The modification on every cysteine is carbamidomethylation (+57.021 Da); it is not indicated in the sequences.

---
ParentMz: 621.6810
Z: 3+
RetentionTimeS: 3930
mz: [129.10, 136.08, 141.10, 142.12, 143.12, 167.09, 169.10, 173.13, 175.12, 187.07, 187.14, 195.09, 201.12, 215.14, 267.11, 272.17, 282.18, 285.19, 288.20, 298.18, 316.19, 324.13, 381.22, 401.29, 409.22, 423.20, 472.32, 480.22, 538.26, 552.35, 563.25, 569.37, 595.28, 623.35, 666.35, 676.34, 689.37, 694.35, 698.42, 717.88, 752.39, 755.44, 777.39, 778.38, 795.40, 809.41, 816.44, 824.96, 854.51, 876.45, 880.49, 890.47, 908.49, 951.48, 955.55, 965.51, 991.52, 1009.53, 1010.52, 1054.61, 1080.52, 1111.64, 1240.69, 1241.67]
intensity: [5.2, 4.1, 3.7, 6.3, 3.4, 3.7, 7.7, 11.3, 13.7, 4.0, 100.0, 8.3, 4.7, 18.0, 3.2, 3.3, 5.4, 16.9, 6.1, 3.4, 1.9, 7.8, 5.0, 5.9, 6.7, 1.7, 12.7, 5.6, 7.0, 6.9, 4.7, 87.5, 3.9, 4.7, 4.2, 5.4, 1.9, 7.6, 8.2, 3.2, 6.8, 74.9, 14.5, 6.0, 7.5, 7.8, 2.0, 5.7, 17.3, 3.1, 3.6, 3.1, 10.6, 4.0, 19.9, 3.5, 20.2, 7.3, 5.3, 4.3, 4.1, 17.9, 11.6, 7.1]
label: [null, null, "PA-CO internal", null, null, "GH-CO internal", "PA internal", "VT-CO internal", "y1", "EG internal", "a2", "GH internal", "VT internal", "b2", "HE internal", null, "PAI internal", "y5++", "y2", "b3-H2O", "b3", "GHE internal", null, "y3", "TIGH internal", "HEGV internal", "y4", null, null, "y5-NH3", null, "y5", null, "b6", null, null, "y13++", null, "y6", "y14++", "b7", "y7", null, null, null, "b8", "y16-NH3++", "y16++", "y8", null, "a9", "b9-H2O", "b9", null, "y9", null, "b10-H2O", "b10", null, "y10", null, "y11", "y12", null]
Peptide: TITIGHEGVTVGEPAIIR
Assignment confidence: 99%
Modifications: none
Elemental formula: C82H139N23O26
Theoretical neutral mass: 1862.0262 Da
Source protein: Peptide synthetase (SMU_1345c, Q8DTJ2)
Residues: 325-342
Neutral mass: 1862.021 Da
Residues the ladder does not order: T1-I2

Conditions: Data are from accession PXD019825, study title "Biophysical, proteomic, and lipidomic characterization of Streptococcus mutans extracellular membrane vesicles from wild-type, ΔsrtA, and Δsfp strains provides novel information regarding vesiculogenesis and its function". Source organism: Streptococcus mutans serotype C. Sample details: material: cytoplasmic membrane; medium: Terleckyj defined medium; genotype: srtA deletion. Proteins were subjected to digestion with trypsin. The mass spectrometer used for acquisition was Q Exactive HF.